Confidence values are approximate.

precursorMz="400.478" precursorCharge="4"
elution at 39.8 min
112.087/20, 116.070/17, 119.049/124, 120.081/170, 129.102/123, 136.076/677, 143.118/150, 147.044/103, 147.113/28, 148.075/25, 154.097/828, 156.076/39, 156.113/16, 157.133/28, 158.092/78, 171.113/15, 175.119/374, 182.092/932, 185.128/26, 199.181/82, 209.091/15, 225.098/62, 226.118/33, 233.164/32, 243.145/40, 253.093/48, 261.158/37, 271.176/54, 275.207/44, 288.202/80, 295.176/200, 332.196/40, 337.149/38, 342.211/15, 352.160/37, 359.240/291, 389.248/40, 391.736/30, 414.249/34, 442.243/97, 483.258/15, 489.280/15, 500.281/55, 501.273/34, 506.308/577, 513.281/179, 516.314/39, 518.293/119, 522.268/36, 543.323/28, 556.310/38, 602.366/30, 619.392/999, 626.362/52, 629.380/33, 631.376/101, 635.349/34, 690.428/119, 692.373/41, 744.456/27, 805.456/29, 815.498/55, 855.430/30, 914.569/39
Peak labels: y1 +K (147.113) | y2 +K (275.207) | y3 +N (389.248) | y4 +E (518.293) | y5 +I (631.376) | y6 +L (744.456) | y7 +A (815.498) | y8 +V (914.569) | b8 (855.430) | y1-H2O (129.102) | y4-H2O (500.281) | imm. Y (136.076)
Ranked matches:
1. YGLN[+0.9840]HVVALIENKK (0.90)
Calculated monoisotopic mass: 1597.8828 Da
Residues the ladder does not order: Y1-V6

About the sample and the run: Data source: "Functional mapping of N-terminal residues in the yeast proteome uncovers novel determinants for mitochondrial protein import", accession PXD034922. Sample origin: Saccharomyces cerevisiae. The sample: strain: BY4741; material: cells; genotype: ARD1-protein A tagged; treatment: bait Ard1p (NatA); extract: IgG affinity purification of translating ribosomes (sel-TRAP). Proteolysis was carried out with trypsin. Instrument and fragmentation method: Q Exactive, HCD.